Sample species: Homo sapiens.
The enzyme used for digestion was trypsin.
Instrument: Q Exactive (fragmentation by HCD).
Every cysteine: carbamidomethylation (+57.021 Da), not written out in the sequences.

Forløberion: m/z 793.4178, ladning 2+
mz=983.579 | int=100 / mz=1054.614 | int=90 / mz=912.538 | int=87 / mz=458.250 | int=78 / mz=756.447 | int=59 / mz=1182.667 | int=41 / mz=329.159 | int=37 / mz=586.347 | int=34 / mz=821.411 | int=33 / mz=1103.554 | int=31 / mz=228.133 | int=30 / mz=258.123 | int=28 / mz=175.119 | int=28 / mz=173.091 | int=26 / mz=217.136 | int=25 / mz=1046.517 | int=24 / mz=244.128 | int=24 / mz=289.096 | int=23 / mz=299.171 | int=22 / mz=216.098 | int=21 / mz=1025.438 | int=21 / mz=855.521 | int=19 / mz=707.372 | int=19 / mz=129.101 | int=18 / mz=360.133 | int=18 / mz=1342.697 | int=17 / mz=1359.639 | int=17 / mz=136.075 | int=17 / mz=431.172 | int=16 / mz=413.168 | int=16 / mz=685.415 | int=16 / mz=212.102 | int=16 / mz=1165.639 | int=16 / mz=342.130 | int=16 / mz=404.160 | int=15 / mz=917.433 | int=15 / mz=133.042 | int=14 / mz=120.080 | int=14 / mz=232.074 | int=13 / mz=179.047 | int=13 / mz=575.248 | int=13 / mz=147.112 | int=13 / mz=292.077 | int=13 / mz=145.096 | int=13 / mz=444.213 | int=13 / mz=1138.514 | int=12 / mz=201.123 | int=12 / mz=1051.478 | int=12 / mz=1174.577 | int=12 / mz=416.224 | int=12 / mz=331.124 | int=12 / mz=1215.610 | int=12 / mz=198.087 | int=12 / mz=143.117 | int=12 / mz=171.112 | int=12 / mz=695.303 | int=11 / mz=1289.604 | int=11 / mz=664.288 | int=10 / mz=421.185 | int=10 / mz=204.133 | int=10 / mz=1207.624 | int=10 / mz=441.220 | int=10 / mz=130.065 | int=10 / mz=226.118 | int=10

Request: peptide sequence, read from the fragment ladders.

For the precursor at m/z 793.4178 in charge state 2+, the neutral mass is 1584.821 Da.

Take water plus a proton (19.018) as the start and read the y series from the C-terminus:
y1 175.119: +156.101 = R
y3 458.250: +283.131 = maybe P + W; order not shown
y4 586.347: +128.097 = K
y5 685.415: +99.068 = V
y6 756.447: +71.032 = A
y7 855.521: +99.074 = V
y8 912.538: +57.017 = G
y9 983.579: +71.041 = A
y10 1054.614: +71.035 = A
y11 1182.667: +128.053 = Q
y12 1342.697: +160.030 = C(+57.02)
How far from the last y ion to MH+? 243.13 = maybe D + K, or R + S; order not shown

b series read N-terminus first; origin at a proton (1.007):
b2 173.091: +172.084 = maybe A + T; order not shown
b3 244.128: +71.037 = A
b4 404.160: +160.032 = C(+57.02)

These singly charged ions give only part of the sequence: <gap 172.084>ACQAAGVAVK<gap 283.131>R.

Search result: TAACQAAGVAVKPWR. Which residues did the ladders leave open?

Gap 172.084 -> TA (172.085)
Gap 283.131 -> PW (283.132)
Its calculated mass is 1584.819 Da, and the precursor gives 1584.821.

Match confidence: near certain
Explained peaks: 133.042 is imm. C(cam), 143.117 is internal-VA-CO, 145.096 is a2, 171.112 is internal-VA, 173.091 is b2, 175.119 is y1, 226.118 is b3-H2O, 228.133 is internal-AGV, 232.074 is internal-AC, 244.128 is b3, 289.096 is internal-CQ, 299.171 is internal-AAGV, 360.133 is internal-ACQ, 404.160 is b4, 431.172 is internal-AACQ, 441.220 is y3-NH3, 458.250 is y3, 586.347 is y4, 685.415 is y5, 707.372 is y13(2+), 756.447 is y6, 855.521 is y7, 912.538 is y8, 983.579 is y9, 1054.614 is y10, 1165.639 is y11-NH3, 1182.667 is y11, 1207.624 is b13-H2O, 1342.697 is y12